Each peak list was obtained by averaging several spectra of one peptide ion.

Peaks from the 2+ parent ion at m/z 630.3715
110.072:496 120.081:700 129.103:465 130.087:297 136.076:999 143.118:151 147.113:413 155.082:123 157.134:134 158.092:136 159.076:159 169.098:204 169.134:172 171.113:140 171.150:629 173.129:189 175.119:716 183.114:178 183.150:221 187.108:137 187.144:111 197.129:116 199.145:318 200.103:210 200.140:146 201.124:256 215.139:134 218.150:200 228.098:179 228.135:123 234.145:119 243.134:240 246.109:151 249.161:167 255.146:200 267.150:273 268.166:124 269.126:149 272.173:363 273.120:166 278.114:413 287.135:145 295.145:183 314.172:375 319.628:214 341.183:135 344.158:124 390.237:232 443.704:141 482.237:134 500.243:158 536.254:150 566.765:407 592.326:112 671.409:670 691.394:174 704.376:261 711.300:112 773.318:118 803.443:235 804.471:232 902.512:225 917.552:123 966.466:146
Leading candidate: VVYNIPALSGVK
Confidence in the match: highly likely, 90%
Competing matches: none in contention
Calculated mass: 1258.7285 Da
Bonds covered: 4 of 11
Taxon: Escherichia coli
Stretches of unproven order: Y3-I5, P6-L8, S9-V11
Peaks accounted for: {"129.103": "y1-18", "130.087": "y1-17", "136.076": "immonium Y", "147.113": "y1", "171.150": "a2", "199.145": "b2", "390.237": "y4", "671.409": "y7"}

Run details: The sample originates from Escherichia coli. Method used for fragmentation: HCD.